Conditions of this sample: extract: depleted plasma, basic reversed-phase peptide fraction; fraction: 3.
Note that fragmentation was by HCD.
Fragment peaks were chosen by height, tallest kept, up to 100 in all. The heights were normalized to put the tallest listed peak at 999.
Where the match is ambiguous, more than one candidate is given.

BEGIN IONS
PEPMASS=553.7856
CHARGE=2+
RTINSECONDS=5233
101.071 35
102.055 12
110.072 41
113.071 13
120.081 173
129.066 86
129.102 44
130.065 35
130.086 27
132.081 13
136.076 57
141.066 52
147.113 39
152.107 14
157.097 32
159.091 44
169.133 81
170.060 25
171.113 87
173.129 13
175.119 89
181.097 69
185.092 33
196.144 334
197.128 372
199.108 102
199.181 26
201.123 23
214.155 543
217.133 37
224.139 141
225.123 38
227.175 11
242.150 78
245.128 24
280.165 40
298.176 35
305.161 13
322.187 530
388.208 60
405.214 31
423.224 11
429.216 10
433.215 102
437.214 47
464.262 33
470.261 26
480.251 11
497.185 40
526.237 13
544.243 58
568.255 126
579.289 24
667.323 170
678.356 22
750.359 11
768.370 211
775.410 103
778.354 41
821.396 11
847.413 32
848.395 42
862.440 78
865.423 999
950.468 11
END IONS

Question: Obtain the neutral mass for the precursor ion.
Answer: The expression (m/z − 1.00728) × 2 evaluates to 1105.557 Da.

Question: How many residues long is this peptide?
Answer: Residues: 9.

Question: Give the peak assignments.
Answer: 101.071 -> a1; 120.081 -> imm. F; 171.113 -> PT-CO internal; 173.129 -> TV-CO internal; 175.119 -> y1; 181.097 -> PT-H2O internal; 199.108 -> PT internal; 201.123 -> TV internal; 214.155 -> a2; 224.139 -> b2-H2O; 225.123 -> b2-NH3; 242.150 -> b2; 280.165 -> PTV-H2O internal; 298.176 -> PTV internal; 305.161 -> y2-NH3; 322.187 -> y2; 423.224 -> b4-NH3; 429.216 -> PTVM internal; 433.215 -> y7^2+; 437.214 -> y3; 544.243 -> PTVMD internal; 568.255 -> y4; 667.323 -> y5; 750.359 -> y6-H2O; 768.370 -> y6; 847.413 -> y7-H2O; 848.395 -> y7-NH3; 865.423 -> y7

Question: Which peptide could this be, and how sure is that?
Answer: QLPTVMDFR 99%

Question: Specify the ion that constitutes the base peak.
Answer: The peak at m/z 865.423 is y7: the last 7 residues (PTVMDFR), charge 1+.

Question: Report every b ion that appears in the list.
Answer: b2.

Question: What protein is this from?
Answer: Apolipoprotein B-100 (APOB, P04114), residues 623 to 631.